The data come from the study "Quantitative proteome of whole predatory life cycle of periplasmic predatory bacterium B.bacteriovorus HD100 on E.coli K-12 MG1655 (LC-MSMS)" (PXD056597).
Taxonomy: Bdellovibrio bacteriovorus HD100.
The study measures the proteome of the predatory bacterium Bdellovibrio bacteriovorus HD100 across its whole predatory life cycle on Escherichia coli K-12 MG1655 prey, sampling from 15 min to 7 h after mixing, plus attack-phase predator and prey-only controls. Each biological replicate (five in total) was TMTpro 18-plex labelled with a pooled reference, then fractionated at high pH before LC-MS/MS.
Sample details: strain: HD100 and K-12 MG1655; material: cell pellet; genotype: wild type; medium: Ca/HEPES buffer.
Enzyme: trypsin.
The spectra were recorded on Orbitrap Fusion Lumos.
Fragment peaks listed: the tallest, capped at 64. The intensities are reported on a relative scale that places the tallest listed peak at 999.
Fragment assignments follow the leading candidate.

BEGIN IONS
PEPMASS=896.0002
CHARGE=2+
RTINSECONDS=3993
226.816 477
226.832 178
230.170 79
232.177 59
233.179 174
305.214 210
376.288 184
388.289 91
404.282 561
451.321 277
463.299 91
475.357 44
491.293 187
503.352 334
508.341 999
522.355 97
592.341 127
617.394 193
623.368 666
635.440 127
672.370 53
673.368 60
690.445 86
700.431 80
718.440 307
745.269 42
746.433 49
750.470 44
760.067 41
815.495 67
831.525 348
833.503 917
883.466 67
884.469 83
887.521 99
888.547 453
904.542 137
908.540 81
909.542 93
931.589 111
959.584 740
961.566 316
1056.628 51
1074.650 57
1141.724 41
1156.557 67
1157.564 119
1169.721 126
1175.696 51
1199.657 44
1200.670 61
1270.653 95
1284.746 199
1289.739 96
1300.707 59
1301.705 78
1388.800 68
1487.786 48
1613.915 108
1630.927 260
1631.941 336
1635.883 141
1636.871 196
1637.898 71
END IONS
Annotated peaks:
y1	451.321
y2	522.355
y3	635.440
y4	750.470
y6	908.540
y8	1199.657
y9	1300.707
b1	491.293
b2	592.341
b4	883.466
b7	1156.557
y5-H2O	833.503
a1	463.299
cleaved tag	305.214
y6 isotope	909.542
y8 isotope	1200.670
y9 isotope	1301.705
Peptide call: [TMTpro]-WTYQGTDLAK[TMTpro]
Match probability: 0.99
Next best: nothing close
Modifications: a TMTpro tag on the N-terminus and a TMTpro tag on K10
Molecular formula: C70[13C]14H129N15[15N]4O23
Calculated monoisotopic mass: 1789.9860 Da
Explained intensity: 22%
Source protein: ABC-type thiamine transport protein, ATP-binding (thiQ, Q6MQ85)
Species: Bdellovibrio bacteriovorus
Neutral mass: 1789.986 Da
Residues whose order the peaks leave open: Y3-Q4, G5-T6
Probable second peptide in the scan: [TMTpro]-VVNTLGAPIDGK[TMTpro] [z=2] - b2 503.352, y2 508.341, b3 617.394, y3 623.368, b4 718.440, b5 831.525, b6 888.547, y6 904.542, b7 959.584, y7 961.566, y8 1074.650, b9 1169.721, y9 1175.696, b10 1284.746, y10 1289.739, y11 1388.800